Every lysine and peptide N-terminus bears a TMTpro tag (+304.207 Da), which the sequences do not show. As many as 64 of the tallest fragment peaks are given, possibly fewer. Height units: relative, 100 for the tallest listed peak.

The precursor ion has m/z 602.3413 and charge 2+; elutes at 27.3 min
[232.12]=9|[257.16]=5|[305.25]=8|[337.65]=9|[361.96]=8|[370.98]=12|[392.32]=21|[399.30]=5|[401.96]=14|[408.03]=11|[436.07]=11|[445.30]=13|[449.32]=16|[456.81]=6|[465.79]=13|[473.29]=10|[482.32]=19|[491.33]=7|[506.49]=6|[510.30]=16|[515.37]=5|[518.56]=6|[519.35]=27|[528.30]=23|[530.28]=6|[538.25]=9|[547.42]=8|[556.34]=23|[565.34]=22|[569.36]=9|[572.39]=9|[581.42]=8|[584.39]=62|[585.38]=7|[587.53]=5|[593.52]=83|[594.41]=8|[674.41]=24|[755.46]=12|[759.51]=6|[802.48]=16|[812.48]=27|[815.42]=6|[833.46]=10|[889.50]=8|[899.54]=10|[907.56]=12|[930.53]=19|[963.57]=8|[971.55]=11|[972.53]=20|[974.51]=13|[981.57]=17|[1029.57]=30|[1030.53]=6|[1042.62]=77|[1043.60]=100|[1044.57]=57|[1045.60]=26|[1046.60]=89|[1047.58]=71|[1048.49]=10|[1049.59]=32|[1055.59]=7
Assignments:
m/z 530.28: y4
m/z 755.46: y6
m/z 812.48: y7
m/z 392.32: b1
m/z 449.32: b2
m/z 674.41: b4
m/z 802.48: b5
m/z 930.53: b6
m/z 1029.57: b7
m/z 257.16: y2-NH3
m/z 528.30: b3-H2O
m/z 593.52: precursor-H2O^2
m/z 1030.53: b7 13C
Peptide: SGPQQQVR (confidence 0.98)
Modified residues: only the fixed ones
Share of listed intensity explained: 23%
Cleavages seen: 6 of 7
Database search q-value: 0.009
Source protein: RE74585p (Dmel\CG9775, Q9VN39)
Location: 371-378
Neutral mass: 1202.668 Da
Order taken from the database: P3-Q4

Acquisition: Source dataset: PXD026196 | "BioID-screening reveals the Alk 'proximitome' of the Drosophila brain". The sample was prepared from Drosophila melanogaster. Enzyme used for proteolysis: trypsin. Setup: Orbitrap Fusion Lumos, CID. MS2 resolution: low (0.5 m/z tolerance).